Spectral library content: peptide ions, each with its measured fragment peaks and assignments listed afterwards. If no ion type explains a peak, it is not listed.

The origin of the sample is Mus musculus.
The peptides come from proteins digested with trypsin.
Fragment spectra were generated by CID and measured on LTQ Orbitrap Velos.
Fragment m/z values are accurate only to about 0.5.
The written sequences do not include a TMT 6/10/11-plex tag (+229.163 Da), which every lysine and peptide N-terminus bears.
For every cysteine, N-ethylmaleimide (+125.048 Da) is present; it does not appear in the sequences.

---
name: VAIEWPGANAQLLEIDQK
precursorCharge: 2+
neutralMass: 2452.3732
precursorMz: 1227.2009
msms:
  - mz: 400.31
    intensity: 0.115
    ann: "b2"
  - mz: 504.40
    intensity: 0.418
    ann: "y2"
  - mz: 505.30
    intensity: 0.099
    ann: "y2 iso1"
  - mz: 513.38
    intensity: 0.233
    ann: "b3"
  - mz: 614.45
    intensity: 0.089
    ann: "a4"
  - mz: 619.40
    intensity: 0.092
    ann: "y3"
  - mz: 642.46
    intensity: 0.697
    ann: "b4"
  - mz: 643.43
    intensity: 0.271
    ann: "b4 iso1"
  - mz: 732.36
    intensity: 0.157
    ann: "y4"
  - mz: 800.49
    intensity: 0.150
    ann: "a5"
  - mz: 828.44
    intensity: 0.530
    ann: "b5"
  - mz: 861.42
    intensity: 0.172
    ann: "y5"
  - mz: 906.85
    intensity: 0.162
    ann: "y14²⁺"
  - mz: 974.57
    intensity: 0.110
    ann: "y6"
  - mz: 982.45
    intensity: 0.080
    ann: "b7"
  - mz: 1053.50
    intensity: 0.081
    ann: "b8"
  - mz: 1087.50
    intensity: 0.142
    ann: "y7"
  - mz: 1167.52
    intensity: 0.125
    ann: "b9"
  - mz: 1168.53
    intensity: 0.101
    ann: "b9 iso1"
  - mz: 1198.65
    intensity: 0.108
    ann: "y8-NH3"
  - mz: 1210.59
    intensity: 0.109
    ann: "a10"
  - mz: 1349.54
    intensity: 0.119
    ann: "b11-NH3"
  - mz: 1400.73
    intensity: 0.095
    ann: "y10"
  - mz: 1471.95
    intensity: 0.089
    ann: "y11"
  - mz: 1528.81
    intensity: 0.132
    ann: "y12"
  - mz: 1529.79
    intensity: 0.099
    ann: "y12 iso1"
  - mz: 1608.86
    intensity: 0.135
    ann: "y13-NH3"
  - mz: 1625.85
    intensity: 1.000
    ann: "y13"
  - mz: 1721.81
    intensity: 0.093
    ann: "b14"
  - mz: 1811.91
    intensity: 0.142
    ann: "y14"
  - mz: 1940.80
    intensity: 0.110
    ann: "y15"
  - mz: 1949.89
    intensity: 0.184
    ann: "b16"
Estimated probability: 0.99

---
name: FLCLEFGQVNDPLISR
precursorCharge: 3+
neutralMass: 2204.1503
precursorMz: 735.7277
msms:
  - mz: 262.17
    intensity: 0.199
    ann: "y2"
  - mz: 585.23
    intensity: 0.129
    ann: "y5"
  - mz: 646.80
    intensity: 0.088
    ann: "b8²⁺"
  - mz: 696.46
    intensity: 0.472
    ann: "b9²⁺"
  - mz: 700.41
    intensity: 0.124
    ann: "y6"
  - mz: 718.35
    intensity: 0.943
    ann: "b3"
  - mz: 719.31
    intensity: 0.096
    ann: "b3 iso1"
  - mz: 753.32
    intensity: 1.000
    ann: "b10²⁺"
  - mz: 814.34
    intensity: 0.428
    ann: "y7"
  - mz: 815.46
    intensity: 0.103
    ann: "y7 iso1"
  - mz: 858.68
    intensity: 0.142
    ann: "y14²⁺"
  - mz: 913.48
    intensity: 0.112
    ann: "y8"
  - mz: 960.50
    intensity: 0.263
    ann: "b5"
  - mz: 961.48
    intensity: 0.087
    ann: "b5 iso1"
  - mz: 972.61
    intensity: 0.223
    ann: "b14²⁺"
Estimated probability: 0.99

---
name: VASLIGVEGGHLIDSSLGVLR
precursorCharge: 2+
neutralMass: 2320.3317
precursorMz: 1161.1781
msms:
  - mz: 400.29
    intensity: 0.144
    ann: "b2"
  - mz: 487.33
    intensity: 0.289
    ann: "b3"
  - mz: 572.41
    intensity: 0.152
    ann: "a4"
  - mz: 582.46
    intensity: 0.169
    ann: "b4-H2O"
  - mz: 600.45
    intensity: 0.460
    ann: "b4"
  - mz: 713.49
    intensity: 0.506
    ann: "b5"
  - mz: 731.48
    intensity: 1.000
    ann: "y7"
  - mz: 770.56
    intensity: 0.292
    ann: "b6"
  - mz: 846.47
    intensity: 0.182
    ann: "y8"
  - mz: 869.53
    intensity: 0.293
    ann: "b7"
  - mz: 959.57
    intensity: 0.132
    ann: "y9"
  - mz: 998.56
    intensity: 0.300
    ann: "b8"
  - mz: 1072.61
    intensity: 0.137
    ann: "y10"
  - mz: 1209.62
    intensity: 0.122
    ann: "y11"
  - mz: 1266.73
    intensity: 0.134
    ann: "y12"
  - mz: 1323.71
    intensity: 0.458
    ann: "y13"
  - mz: 1435.72
    intensity: 0.131
    ann: "y14-NH3"
  - mz: 1452.68
    intensity: 0.287
    ann: "y14"
  - mz: 1590.79
    intensity: 0.408
    ann: "b14"
  - mz: 1608.77
    intensity: 0.307
    ann: "y16"
Estimated probability: 0.99

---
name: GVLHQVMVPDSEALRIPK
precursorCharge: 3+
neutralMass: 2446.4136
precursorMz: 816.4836
msms:
  - mz: 382.91
    intensity: 0.309
    ann: "b5²⁺"
  - mz: 386.36
    intensity: 0.326
    ann: "b2"
  - mz: 432.42
    intensity: 0.917
    ann: "b6²⁺"
  - mz: 473.31
    intensity: 0.609
    ann: "y2"
  - mz: 499.20
    intensity: 0.786
    ann: "b3"
  - mz: 571.79
    intensity: 1.000
    ann: "y8²⁺"
  - mz: 636.41
    intensity: 0.349
    ann: "b4"
  - mz: 678.19
    intensity: 0.900
    ann: "y10²⁺"
  - mz: 764.43
    intensity: 0.545
    ann: "b5"
  - mz: 793.24
    intensity: 0.703
    ann: "y12²⁺"
  - mz: 842.71
    intensity: 0.408
    ann: "y13²⁺"
  - mz: 863.43
    intensity: 0.708
    ann: "b6"
  - mz: 864.56
    intensity: 0.404
    ann: "b6 iso1"
  - mz: 906.80
    intensity: 0.684
    ann: "y14²⁺"
  - mz: 988.50
    intensity: 0.290
    ann: "b16²⁺"
  - mz: 1031.71
    intensity: 0.645
    ann: "y16²⁺"
  - mz: 1093.63
    intensity: 0.505
    ann: "b8"
  - mz: 1305.69
    intensity: 0.533
    ann: "b10"
  - mz: 1354.68
    intensity: 0.456
    ann: "y10"
Estimated probability: 0.99

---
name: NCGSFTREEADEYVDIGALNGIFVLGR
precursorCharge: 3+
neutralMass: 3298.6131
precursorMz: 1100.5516
msms:
  - mz: 689.80
    intensity: 0.027
    ann: "b9²⁺"
  - mz: 783.00
    intensity: 0.395
    ann: "b11²⁺"
  - mz: 847.58
    intensity: 0.127
    ann: "b12²⁺"
  - mz: 875.40
    intensity: 0.074
    ann: "y8"
  - mz: 876.50
    intensity: 0.032
    ann: "y8 iso1"
  - mz: 929.02
    intensity: 0.136
    ann: "b13²⁺"
  - mz: 978.38
    intensity: 0.043
    ann: "b14²⁺"
  - mz: 988.56
    intensity: 0.070
    ann: "y9"
  - mz: 1036.14
    intensity: 1.000
    ann: "b15²⁺"
  - mz: 1059.68
    intensity: 0.026
    ann: "y10"
  - mz: 1116.56
    intensity: 0.125
    ann: "y11"
  - mz: 1121.50
    intensity: 0.093
    ann: "b17²⁺"
  - mz: 1213.19
    intensity: 0.105
    ann: "b19²⁺"
  - mz: 1219.24
    intensity: 0.034
    ann: "y22²⁺"
  - mz: 1229.62
    intensity: 0.307
    ann: "y12"
  - mz: 1230.69
    intensity: 0.189
    ann: "y12 iso1"
  - mz: 1270.28
    intensity: 0.090
    ann: "b20²⁺"
  - mz: 1298.70
    intensity: 0.061
    ann: "b21²⁺"
  - mz: 1344.67
    intensity: 0.070
    ann: "y13"
  - mz: 1345.72
    intensity: 0.048
    ann: "y13 iso1"
  - mz: 1355.23
    intensity: 0.032
    ann: "b22²⁺"
  - mz: 1443.80
    intensity: 0.027
    ann: "y14"
  - mz: 1478.77
    intensity: 0.047
    ann: "y26²⁺"
  - mz: 1606.96
    intensity: 0.028
    ann: "y15"
  - mz: 1735.82
    intensity: 0.061
    ann: "y16"
Estimated probability: 0.99

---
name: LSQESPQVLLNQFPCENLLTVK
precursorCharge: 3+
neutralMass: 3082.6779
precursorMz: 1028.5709
msms:
  - mz: 376.30
    intensity: 0.155
    ann: "y1"
  - mz: 576.32
    intensity: 0.129
    ann: "y3"
  - mz: 686.13
    intensity: 0.155
    ann: "y9²⁺"
  - mz: 759.38
    intensity: 0.192
    ann: "y10²⁺"
  - mz: 784.06
    intensity: 0.371
    ann: "b12²⁺"
  - mz: 857.69
    intensity: 1.000
    ann: "b13²⁺"
  - mz: 999.52
    intensity: 0.092
    ann: "b7"
  - mz: 1020.01
    intensity: 0.127
    ann: "b15²⁺"
  - mz: 1098.61
    intensity: 0.226
    ann: "b8"
  - mz: 1211.67
    intensity: 0.099
    ann: "b9"
  - mz: 1212.77
    intensity: 0.090
    ann: "b9 iso1"
  - mz: 1305.47
    intensity: 0.145
    ann: "b20²⁺"
  - mz: 1324.72
    intensity: 0.099
    ann: "b10"
  - mz: 1345.89
    intensity: 0.905
    ann: "b21-H2O²⁺"
  - mz: 1354.96
    intensity: 0.155
    ann: "b21²⁺"
  - mz: 1370.74
    intensity: 0.444
    ann: "y9"
  - mz: 1371.64
    intensity: 0.499
    ann: "y21²⁺"
  - mz: 1517.61
    intensity: 0.094
    ann: "y10"
  - mz: 1518.73
    intensity: 0.107
    ann: "y10 iso1"
  - mz: 1713.92
    intensity: 0.230
    ann: "b13"
  - mz: 1714.79
    intensity: 0.189
    ann: "b13 iso1"
Estimated probability: 0.99